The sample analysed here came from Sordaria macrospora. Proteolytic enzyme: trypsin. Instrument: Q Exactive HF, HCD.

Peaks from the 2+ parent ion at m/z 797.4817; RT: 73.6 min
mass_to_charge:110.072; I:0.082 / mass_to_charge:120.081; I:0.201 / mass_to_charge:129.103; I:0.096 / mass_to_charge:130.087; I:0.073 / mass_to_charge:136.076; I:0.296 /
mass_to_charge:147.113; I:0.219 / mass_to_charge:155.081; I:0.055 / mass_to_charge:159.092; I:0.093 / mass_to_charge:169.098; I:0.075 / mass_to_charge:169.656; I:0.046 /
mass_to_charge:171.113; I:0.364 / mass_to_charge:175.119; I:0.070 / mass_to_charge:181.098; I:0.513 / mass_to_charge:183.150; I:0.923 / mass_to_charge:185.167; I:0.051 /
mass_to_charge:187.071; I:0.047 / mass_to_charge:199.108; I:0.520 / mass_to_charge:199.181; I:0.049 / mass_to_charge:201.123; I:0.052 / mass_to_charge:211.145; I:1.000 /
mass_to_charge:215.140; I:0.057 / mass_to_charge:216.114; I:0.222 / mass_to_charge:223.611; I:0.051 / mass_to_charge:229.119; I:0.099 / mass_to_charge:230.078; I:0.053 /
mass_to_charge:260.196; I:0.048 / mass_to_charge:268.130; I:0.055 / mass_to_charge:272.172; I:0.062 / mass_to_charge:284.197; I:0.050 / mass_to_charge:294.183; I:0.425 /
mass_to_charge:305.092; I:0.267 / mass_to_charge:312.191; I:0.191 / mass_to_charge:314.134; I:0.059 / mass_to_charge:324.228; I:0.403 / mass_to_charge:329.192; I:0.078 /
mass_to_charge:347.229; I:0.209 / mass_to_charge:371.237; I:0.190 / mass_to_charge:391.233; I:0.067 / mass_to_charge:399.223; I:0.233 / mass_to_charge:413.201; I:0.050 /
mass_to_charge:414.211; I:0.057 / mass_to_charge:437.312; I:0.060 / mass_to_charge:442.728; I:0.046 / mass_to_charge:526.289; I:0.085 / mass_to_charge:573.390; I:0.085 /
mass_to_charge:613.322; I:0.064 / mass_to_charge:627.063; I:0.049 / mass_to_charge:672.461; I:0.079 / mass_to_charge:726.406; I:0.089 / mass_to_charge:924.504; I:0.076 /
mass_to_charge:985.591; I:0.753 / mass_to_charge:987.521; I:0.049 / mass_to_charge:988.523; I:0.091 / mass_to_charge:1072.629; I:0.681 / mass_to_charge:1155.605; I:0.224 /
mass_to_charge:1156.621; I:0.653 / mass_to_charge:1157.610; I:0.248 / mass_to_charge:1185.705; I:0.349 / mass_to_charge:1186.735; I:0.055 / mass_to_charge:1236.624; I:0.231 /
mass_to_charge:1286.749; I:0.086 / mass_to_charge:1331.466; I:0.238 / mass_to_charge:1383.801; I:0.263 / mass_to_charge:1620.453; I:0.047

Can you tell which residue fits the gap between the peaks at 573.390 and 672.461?
For a gap of 99.071, the match is valine (V), with residue mass 99.068.

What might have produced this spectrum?
PLPTLSPTDVLISIK (prob. 0.98)

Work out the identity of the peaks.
{"y1-H2O": 129.103, "y1-NH3": 130.087, "y1": 147.113, "a2": 183.150, "b2": 211.145, "y2": 260.196, "internal LPT-H2O": 294.183, "internal LPT": 312.191, "internal PTD": 314.134, "y3": 347.229, "b4-H2O": 391.233, "internal PTLS": 399.223, "internal PTDV": 413.201, "internal PTDVL": 526.289, "y5": 573.390, "y6": 672.461, "y9": 985.591, "y10": 1072.629, "y11": 1185.705, "y12": 1286.749, "y13": 1383.801}

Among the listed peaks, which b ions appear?
b2.

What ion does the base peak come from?
The annotation at m/z 211.145 is b2, which stands for the first 2 residues (PL), charge 1+.

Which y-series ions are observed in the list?
y1, y2, y3, y5, y6, y9, y10, y11, y12 and y13.

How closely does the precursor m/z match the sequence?
That is an error of +6.2 ppm, since the calculated m/z is 797.4767.